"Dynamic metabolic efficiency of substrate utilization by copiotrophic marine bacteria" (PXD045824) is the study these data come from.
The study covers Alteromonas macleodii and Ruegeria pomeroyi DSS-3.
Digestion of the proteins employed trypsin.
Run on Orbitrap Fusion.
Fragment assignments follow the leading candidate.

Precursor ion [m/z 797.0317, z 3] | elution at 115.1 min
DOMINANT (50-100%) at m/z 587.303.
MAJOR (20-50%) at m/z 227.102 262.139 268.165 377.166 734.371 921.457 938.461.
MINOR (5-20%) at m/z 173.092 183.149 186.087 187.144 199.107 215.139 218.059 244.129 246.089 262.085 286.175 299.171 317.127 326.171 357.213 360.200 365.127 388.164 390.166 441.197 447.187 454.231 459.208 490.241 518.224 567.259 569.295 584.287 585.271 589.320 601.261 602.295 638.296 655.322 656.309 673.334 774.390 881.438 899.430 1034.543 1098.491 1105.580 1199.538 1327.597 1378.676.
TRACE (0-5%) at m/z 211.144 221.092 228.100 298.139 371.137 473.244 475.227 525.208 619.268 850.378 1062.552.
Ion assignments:
- 262.14: y2 +DK
- 377.17: y3 +D
- 587.30: y5 +PI
- 734.37: y6 +F
- 881.44: y7 +F
- 938.46: y8 +G
- 1098.49: y9 +C(+57.02)
- 1199.54: y10 +T
- 1327.60: y12 +GA
- 173.09: b2 +AT
- 286.18: b3 +I
- 357.21: b4 +A
- 602.30: b6 +NM
- 673.33: b7 +A
- 899.43: b9 +PE
- 244.13: y2-H2O
- 569.30: y5-H2O
- 268.17: b3-H2O
- 454.23: b5-NH3
- 584.29: b6-H2O
- 585.27: b6-NH3
- 655.32: b7-H2O
- 656.31: b7-NH3
- 183.15: PI-CO internal
- 186.09: AN internal
- 187.14: TI-CO internal
- 199.11: PE-CO internal
- 211.14: PI internal
- 215.14: TI internal
- 218.06: C(+57.02)G internal
- 221.09: YG internal
- 227.10: PE internal
- 246.09: NM internal
- 262.09: TC(+57.02) internal
- 298.14: APE internal
- 299.17: IAN internal
- 317.13: ANM internal
- 326.17: PID internal
- 365.13: C(+57.02)GF internal
- 388.16: ANMA internal
- 390.17: PEY internal
- 441.20: PIDD internal
- 447.19: PEYG internal
- 518.22: PEYGA internal
- 619.27: PEYGAT internal
First choice: ATIANMAPEYGATC(+57.02)GFFPIDDK (99%)
Modified residues: carbamidomethylation on C14 | Matched intensity: 82% | Bond coverage: 15 of 21 | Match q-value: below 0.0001 | Protein match: Aconitate hydratase (acnA, Q5LR20) | Organism: Ruegeria pomeroyi | Precursor neutral mass: 2388.073 Da | Residues the ladder does not order: A1-T2, N5-M6, P8-E9, G11-A12, P18-I19, D21-K22